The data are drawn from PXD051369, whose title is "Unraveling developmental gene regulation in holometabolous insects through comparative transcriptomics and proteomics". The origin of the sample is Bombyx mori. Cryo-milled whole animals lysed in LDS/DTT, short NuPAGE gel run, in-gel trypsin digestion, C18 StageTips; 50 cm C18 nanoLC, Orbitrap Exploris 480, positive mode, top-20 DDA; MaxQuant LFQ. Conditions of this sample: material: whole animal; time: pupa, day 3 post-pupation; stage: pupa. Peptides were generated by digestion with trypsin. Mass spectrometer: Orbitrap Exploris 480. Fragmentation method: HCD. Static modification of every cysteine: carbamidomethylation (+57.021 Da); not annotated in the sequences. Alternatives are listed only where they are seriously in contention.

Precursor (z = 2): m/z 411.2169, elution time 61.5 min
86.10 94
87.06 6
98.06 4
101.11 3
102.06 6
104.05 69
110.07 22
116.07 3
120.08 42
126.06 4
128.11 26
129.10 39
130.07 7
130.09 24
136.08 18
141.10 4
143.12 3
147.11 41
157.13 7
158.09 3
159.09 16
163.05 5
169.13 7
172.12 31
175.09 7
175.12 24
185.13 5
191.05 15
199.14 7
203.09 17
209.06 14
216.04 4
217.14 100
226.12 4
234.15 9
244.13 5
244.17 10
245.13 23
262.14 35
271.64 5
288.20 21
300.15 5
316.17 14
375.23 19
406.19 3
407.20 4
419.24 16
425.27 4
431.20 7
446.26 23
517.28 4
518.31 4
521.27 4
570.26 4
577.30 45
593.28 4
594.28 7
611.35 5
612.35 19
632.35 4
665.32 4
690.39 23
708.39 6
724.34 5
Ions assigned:
86.10	imm. L/I
101.11	imm. K
104.05	imm. M
129.10	y1-H2O
130.09	y1-NH3
147.11	y1
157.13	internal AL-CO
175.09	internal MA-CO
185.13	internal AL
203.09	internal MA
217.14	a2
244.13	y2-H2O
245.13	b2
262.14	y2
300.15	internal ALD
316.17	internal LMA
375.23	y3
431.20	internal MALD
446.26	y4
577.30	y5
690.39	y6
Best candidate: MLMALDK
How sure: 99%
Mods: none
Precursor error: +0.7 ppm
Share of listed intensity explained: 59%
Backbone bonds with an ion: 6 of 6
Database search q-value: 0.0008
Species: Bombyx mori
Precursor neutral mass: 820.419 Da